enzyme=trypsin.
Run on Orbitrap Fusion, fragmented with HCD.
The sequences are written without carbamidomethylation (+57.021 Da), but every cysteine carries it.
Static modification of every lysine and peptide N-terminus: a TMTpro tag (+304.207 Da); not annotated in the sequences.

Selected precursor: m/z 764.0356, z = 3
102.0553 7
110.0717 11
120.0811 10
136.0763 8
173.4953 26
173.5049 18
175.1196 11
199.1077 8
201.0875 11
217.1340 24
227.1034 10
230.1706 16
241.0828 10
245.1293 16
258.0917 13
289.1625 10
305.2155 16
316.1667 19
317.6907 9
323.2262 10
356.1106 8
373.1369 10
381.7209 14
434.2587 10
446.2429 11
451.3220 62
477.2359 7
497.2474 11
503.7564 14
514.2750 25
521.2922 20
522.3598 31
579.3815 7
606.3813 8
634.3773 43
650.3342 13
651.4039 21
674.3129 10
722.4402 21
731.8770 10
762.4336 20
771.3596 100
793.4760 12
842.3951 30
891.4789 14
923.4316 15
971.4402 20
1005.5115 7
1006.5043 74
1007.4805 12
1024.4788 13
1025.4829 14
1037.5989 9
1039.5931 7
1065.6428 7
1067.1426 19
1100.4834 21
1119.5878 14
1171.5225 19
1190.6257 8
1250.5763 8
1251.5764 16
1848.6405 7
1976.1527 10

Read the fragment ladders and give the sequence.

Precursor: m/z 764.0356; charge: 3+; neutral mass: 2289.085 Da.

Starting from water plus a proton (19.018), the y series reads from the C-terminus:
y1 175.1196: +156.1018 = R
y? 289.1625: +114.0429 = a mass that would fit N, or G + G
y? 514.2750: +225.1125 = a gap that fits P + Q (order open)
y? 674.3129: +160.0379 = C(+57.02)
y? 771.3596: +97.0467 = P
y? 842.3951: +71.0355 = A
y? 971.4402: +129.0451 = E
y? 1100.4834: +129.0432 = E
y? 1171.5225: +71.0391 = A
Gap between the last y ion and the whole peptide (MH+): 1118.57 = residues left unassigned

Series: b; read from: N-terminus; start: a proton (1.007):
b1 434.2587: +433.2514 = E with the terminal +304.21
b2 521.2922: +87.0335 = S
b3 634.3773: +113.0851 = L/I
b4 762.4336: +128.0563 = Q
b5 891.4789: +129.0453 = E
b6 1006.5043: +115.0254 = D
b7 1119.5878: +113.0835 = L/I
b8 1190.6257: +71.0379 = A

Together the steps give ESLQEDLAEEAPC(225.1125 Da)(114.0429 Da)R, with each open stretch written as its mass. L stands for leucine or isoleucine, which have the same mass.

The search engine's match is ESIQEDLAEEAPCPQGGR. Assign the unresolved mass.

- PQ: calculated 225.111, observed 225.1125
- GG: calculated 114.043, observed 114.0429
Total: 2289.087 Da calculated, 2289.085 Da from the precursor.

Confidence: confident
Labelled peaks:
102.0553 Imm-E
175.1196 y1
201.0875 AE internal
258.0917 PC internal
289.1625 y3
305.2155 tag ion
373.1369 QED internal
434.2587 b1
497.2474 y5-NH3
514.2750 y5
521.2922 b2
606.3813 a3
634.3773 b3
674.3129 y6
762.4336 b4
771.3596 y7
842.3951 y8
891.4789 b5
971.4402 y9
1006.5043 b6
1100.4834 y10
1119.5878 b7
1171.5225 y11
1190.6257 b8
Probably co-isolated: ETDGSETPEPFAAEAK, 3+, precursor 763.06. Ions: y1 451.3220, y2 522.3598, b3 650.3342, y3 651.4039, y4 722.4402, y5 793.4760, b6 923.4316, b7 1024.4788, y7 1037.5989, b9 1250.5763